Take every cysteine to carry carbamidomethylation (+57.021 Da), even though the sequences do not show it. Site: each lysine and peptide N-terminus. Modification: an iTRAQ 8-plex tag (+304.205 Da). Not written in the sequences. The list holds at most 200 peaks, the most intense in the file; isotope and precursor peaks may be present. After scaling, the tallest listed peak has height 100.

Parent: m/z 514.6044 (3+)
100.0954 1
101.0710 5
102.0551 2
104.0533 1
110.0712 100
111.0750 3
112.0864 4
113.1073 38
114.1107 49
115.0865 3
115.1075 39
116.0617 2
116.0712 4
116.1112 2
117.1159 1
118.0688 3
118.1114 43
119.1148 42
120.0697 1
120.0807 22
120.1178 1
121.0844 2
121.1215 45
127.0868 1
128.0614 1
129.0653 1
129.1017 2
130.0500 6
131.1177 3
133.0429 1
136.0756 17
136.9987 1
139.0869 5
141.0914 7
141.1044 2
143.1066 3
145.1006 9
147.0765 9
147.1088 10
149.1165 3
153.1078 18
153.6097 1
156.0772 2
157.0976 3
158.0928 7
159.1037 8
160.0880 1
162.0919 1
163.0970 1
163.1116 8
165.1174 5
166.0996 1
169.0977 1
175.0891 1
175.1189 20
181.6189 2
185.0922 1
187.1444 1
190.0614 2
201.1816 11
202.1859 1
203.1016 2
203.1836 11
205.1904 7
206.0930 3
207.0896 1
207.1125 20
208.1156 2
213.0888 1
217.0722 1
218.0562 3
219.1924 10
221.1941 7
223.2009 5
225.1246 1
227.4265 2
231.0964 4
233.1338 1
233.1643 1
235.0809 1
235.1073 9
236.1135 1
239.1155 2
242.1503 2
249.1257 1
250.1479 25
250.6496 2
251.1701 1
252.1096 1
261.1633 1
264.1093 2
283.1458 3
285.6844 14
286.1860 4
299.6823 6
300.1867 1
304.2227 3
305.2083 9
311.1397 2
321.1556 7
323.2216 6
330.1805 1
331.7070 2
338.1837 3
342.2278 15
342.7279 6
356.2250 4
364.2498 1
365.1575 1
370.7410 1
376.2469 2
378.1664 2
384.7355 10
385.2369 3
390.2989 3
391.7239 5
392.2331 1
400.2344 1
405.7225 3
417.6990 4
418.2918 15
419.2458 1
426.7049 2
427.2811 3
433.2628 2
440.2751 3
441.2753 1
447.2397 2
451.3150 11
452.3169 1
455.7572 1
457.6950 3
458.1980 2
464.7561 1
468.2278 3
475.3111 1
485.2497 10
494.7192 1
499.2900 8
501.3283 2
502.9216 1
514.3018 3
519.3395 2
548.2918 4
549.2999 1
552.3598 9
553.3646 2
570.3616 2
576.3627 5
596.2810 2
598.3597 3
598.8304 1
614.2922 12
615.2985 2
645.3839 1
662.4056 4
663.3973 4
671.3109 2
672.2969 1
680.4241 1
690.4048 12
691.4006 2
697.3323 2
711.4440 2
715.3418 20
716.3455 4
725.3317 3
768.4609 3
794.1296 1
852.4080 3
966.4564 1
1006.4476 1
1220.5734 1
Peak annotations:
imm. E: 102.06
imm. H: 110.07
imm. H M+1: 111.08
imm. R-NH3: 112.09
tag reporter: 113.11
tag reporter: 114.11
tag reporter: 115.11
tag reporter: 116.11
tag reporter: 117.12
tag reporter: 118.11
tag reporter: 119.11
tag reporter: 120.12
tag reporter: 121.12
imm. Y: 136.08
y1-NH3: 158.09
y1: 175.12
y2-NH3: 321.16
y2: 338.18
int(TEF): 378.17
a1: 390.30
b5-NH3^2: 405.72
y6-H2O^2: 417.70
b1: 418.29
y6^2: 426.70
b6-H2O^2: 455.76
b6^2: 464.76
y3-NH3: 468.23
y3: 485.25
b2-H2O: 501.33
b2: 519.34
b3: 576.36
y4-H2O: 596.28
y4: 614.29
y4 M+1: 615.30
b4: 690.40
y5-H2O: 697.33
y5: 715.34
y5 M+1: 716.35
y6: 852.41
y7: 966.46
y8-NH3: 1006.45
First choice: LTGNHTEFYR
Confidence: almost certain
Modified residues: only the fixed ones; Chemical formula: C62[13C]7H104N19[15N]O20; Precursor error: -1.8 ppm; Explained intensity: 51%; Order not shown by the fragments: none

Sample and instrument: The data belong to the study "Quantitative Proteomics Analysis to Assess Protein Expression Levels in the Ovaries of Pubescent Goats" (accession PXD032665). The sample was sourced from Capra hircus. The sample: strain: Anhui white goat; material: ovary; itraq mix: prepubertal and pubertal ovaries. Cleaved with trypsin. The measurements were made on Q Exactive HF.